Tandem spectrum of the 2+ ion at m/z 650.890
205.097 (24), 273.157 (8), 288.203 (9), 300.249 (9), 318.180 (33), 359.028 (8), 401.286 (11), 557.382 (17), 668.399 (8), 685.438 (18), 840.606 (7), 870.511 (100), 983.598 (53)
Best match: GFILGQQGVILR
Confidence: 99%
Could also be: none found
Mods: none; Theoretical neutral mass: 1299.7663 Da; Share of listed intensity explained: 89%; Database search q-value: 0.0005; Order not shown by the fragments: G1-F2, G5-Q6, G8-V9, L11-R12
Peak annotations:
b2	205.097
y2	288.203
b3	318.180
y3	401.286
y5	557.382
y6-NH3	668.399
y6	685.438
y8	870.511
y9	983.598

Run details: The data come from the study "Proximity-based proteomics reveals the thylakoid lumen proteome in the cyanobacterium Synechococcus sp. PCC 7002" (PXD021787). Species in the dataset: Synechococcus sp. and Picosynechococcus sp. PCC 7002. In vivo biotin-phenol/H2O2 labelling, bead-beating lysis in RIPA buffer, streptavidin bead enrichment, on-bead trypsin digestion, STAGE-tip desalting; nanoLC on BEH C18 with a 160 min gradient, Q Exactive HF-X top-12 DDA; MaxQuant LFQ. Sample details: strain: PCC 7002; material: cells; medium: A+ medium, 37 °C, continuous light; treatment: biotin-phenol 2.5 mM 30 min then H2O2 10 mM 1 min (APEX2 labelling); extract: streptavidin enrichment of biotinylated proteins, on-bead trypsin digest. Peptides were generated by digestion with trypsin. The data come from Q Exactive HF-X. Multiply charged fragments may be listed at their singly charged m/z, since the data were charge-deconvoluted.